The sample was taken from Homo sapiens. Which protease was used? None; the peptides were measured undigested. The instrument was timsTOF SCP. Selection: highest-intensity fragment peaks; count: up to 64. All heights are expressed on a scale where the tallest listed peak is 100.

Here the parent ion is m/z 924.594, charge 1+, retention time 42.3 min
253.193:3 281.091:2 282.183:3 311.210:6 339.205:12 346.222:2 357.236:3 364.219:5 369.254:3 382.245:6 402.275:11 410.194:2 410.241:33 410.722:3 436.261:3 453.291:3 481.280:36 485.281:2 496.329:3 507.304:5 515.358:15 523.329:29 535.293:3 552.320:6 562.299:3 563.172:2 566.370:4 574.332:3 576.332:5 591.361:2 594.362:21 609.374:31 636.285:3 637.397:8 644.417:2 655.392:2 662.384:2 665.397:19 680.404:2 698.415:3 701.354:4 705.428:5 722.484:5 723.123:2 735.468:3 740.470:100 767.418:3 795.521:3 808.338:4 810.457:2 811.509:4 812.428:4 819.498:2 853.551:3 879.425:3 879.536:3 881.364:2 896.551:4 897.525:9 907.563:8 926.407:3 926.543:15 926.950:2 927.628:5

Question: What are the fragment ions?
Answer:
402.28	y4
515.36	y5
740.47	y7
853.55	y8
282.18	b3
410.24	b4
523.33	b5
594.36	b6
665.40	b7
382.25	a4
566.37	a6
637.40	a7
907.56	precursor-NH3
339.21	int(LPQ)
481.28	int(PQIAA)
609.37	int(PQIAAK)

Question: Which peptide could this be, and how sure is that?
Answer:
- ALPQIAAKI (confidence 99%)

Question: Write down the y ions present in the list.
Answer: y4, y5, y7 and y8.

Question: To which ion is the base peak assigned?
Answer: m/z 740.470, ion y7, the last 7 residues (PQIAAKI), charge 1+.